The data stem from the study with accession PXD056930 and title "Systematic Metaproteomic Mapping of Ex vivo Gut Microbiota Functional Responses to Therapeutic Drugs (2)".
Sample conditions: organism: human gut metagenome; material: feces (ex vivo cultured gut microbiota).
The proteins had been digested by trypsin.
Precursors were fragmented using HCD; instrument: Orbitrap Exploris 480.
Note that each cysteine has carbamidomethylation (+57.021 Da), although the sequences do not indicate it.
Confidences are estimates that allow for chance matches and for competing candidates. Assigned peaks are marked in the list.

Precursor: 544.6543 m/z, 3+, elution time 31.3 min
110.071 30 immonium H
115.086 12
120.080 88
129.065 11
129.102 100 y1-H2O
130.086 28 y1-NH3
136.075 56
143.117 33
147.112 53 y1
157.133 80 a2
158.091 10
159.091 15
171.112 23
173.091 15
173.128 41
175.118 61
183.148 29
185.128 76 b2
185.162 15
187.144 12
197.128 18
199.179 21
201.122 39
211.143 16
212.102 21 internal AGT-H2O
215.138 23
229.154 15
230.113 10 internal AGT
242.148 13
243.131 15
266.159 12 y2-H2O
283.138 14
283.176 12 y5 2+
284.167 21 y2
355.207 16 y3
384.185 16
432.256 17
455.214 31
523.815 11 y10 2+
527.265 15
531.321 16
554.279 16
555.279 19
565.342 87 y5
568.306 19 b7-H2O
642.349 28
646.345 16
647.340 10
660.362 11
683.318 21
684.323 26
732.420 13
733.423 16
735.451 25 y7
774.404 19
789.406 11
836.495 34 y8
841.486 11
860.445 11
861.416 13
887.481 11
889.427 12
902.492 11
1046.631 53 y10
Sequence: IAAGTATPLTGIPIAHK
Chance of being right: 0.99
Other candidates: -
Modifications: none
Precursor mass error: +0.3 ppm
Cleavages seen: 8 of 16
Order not fixed by the main ion series: I1-A2, A3-T7, P8-L9, G11-I12, P13-I14